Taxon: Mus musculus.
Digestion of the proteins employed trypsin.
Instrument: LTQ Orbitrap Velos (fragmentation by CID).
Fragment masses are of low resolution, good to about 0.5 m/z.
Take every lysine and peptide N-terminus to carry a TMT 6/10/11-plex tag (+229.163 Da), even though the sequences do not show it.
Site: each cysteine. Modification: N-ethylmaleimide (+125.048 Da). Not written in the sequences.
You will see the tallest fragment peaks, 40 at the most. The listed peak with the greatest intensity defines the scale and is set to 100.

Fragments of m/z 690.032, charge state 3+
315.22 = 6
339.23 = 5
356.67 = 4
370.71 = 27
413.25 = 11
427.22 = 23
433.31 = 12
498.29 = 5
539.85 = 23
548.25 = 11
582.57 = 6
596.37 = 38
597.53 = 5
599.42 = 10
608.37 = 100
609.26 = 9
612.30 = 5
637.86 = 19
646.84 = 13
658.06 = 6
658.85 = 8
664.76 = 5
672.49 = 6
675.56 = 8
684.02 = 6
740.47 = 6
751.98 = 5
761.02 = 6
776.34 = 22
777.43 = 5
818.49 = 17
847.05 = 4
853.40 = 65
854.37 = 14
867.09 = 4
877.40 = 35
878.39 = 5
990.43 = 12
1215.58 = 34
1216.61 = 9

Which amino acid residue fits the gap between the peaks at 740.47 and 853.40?
Here the gap is 112.93, a match for leucine or isoleucine (L/I) with its residue mass of 113.08.

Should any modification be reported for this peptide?
No.

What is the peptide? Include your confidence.
MHNQIPQITCDGK
Match probability: 0.99
Alternative assignments: none

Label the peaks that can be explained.
433.31 y2, 548.25 y3, 776.34 y4, 877.40 y5, 990.43 y6, 1215.58 y8, 608.37 y8^2+, 664.76 y9^2+, 498.29 b2, 612.30 b3, 740.47 b4, 370.71 b4^2+, 853.40 b5, 427.22 b5^2+, 539.85 b7^2+, 596.37 b8^2+, 646.84 b9^2+, 761.02 b10^2+, 818.49 b11^2+, 847.05 b12^2+, 599.42 y8-18^2+, 637.86 b9-18^2+, 751.98 b10-18^2+, 684.02 p-18^3+, 777.43 y4 iso1, 878.39 y5 iso1, 1216.61 y8 iso1